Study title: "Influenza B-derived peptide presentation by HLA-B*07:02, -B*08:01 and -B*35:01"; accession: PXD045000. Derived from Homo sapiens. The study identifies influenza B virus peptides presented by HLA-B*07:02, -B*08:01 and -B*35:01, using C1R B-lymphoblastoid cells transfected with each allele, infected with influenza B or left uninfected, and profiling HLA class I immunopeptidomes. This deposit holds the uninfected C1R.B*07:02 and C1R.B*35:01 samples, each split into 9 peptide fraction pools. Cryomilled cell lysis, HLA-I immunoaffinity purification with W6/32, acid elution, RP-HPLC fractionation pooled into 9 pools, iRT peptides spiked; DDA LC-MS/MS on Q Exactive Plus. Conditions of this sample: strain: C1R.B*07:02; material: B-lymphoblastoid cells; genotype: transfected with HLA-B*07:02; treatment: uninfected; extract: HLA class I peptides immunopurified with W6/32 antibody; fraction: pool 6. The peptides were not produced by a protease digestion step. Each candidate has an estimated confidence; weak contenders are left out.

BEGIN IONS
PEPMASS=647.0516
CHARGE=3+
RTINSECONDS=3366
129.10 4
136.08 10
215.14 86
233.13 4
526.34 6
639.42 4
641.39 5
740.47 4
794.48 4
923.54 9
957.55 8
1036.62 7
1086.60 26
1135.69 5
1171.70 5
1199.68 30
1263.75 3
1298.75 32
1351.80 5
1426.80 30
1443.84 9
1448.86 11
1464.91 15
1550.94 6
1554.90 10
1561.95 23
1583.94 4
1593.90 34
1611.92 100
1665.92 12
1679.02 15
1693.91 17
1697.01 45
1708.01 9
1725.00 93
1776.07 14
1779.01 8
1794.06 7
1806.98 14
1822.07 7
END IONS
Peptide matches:
#1 YPKGREILELVQKGIPV, 99%
Molecular formula: C90H151N23O24 | Error: +1.4 ppm | Matched intensity: 77% | Taxon: Homo sapiens | Observed mass: 1938.133 Da | Order not shown by the fragments: G4-L8
Ion assignments:
  136.08 imm Y
  215.14 y2
  233.13 a2
  641.39 y6
  740.47 y7
  957.55 b8
  1086.60 b9
  1199.68 b10
  1298.75 b11
  1426.80 b12
  1550.94 y14
  1554.90 b13
  1583.94 a14
  1593.90 b14-H2O
  1611.92 b14
  1679.02 y15
  1697.01 a15
  1725.00 b15
  1776.07 y16
  1794.06 a16
  1822.07 b16